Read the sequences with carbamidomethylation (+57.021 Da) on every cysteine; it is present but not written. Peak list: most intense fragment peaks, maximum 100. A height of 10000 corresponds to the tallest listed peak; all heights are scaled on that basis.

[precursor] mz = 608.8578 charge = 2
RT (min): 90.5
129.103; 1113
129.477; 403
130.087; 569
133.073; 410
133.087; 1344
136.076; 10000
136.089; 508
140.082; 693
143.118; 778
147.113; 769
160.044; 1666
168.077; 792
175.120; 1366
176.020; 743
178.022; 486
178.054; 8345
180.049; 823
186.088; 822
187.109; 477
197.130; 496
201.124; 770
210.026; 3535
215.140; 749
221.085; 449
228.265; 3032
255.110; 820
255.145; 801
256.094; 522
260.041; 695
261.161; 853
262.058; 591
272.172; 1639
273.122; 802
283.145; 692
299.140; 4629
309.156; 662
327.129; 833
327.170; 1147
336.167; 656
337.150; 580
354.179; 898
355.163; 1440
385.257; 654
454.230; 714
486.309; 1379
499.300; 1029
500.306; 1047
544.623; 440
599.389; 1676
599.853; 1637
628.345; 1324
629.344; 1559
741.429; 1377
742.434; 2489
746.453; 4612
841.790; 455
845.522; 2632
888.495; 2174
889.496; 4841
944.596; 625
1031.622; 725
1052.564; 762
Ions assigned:
175.120: y1
272.172: y2
385.257: y3
486.309: y4
599.389: y5
746.453: y6
845.522: y7
944.596: y8
1031.622: y9
186.088: b2
273.122: b3
255.145: y2-NH3
168.077: b2-H2O
255.110: b3-H2O
256.094: b3-NH3
354.179: b4-H2O
355.163: b4-NH3
454.230: b5-NH3
599.853: parent-H2O 2+
Best match: QGSVVFITIPR
Probability correct: 0.99
Competing matches: none
Theoretical neutral mass: 1215.6976 Da; Precursor mass error: +2.9 ppm; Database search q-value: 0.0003; From protein: Protein yellow (DBV15_06766, A0A4S2KXU2); Position in protein: 577-587

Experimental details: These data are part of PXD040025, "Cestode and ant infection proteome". The sample under study is from Temnothorax nylanderi. The proteins were cleaved with trypsin. MS/MS on Q Exactive HF, fragmentation by HCD.